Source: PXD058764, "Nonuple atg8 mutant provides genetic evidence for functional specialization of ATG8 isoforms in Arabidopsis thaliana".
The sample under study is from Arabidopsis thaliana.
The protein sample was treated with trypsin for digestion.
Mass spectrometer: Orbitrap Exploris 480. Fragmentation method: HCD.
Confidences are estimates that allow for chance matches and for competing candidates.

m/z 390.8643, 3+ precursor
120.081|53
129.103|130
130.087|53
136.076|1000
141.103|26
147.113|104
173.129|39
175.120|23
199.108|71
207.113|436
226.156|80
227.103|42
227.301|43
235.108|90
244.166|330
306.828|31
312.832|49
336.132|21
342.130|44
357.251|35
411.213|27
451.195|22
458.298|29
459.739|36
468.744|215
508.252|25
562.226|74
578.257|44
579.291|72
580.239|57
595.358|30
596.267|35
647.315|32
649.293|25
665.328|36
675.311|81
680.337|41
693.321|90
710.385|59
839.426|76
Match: YAPEDHTLPK (almost certain, 99%)
PTMs: none | Explained intensity: 81% | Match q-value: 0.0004 | Precursor neutral mass: 1169.571 Da | Residues whose order the peaks leave open: Y1-A2
Fragment matches: y1 at 147.113, y2 at 244.166, y3 at 357.251, y4 at 458.298, y5 at 595.358, y6 at 710.385, y7 at 839.426, y8(2+) at 468.744, y8(3+) at 312.832, b2 at 235.108, y1-18 at 129.103, y1-17 at 130.087, y2-18 at 226.156, y7-18(2+) at 411.213, y8-18(2+) at 459.739, a2 at 207.113, internal-PE-28 at 199.108, internal-PE at 227.103, internal-PED at 342.130, internal-PEDHT at 580.239, internal-PEDHTL at 693.321, immonium Y at 136.076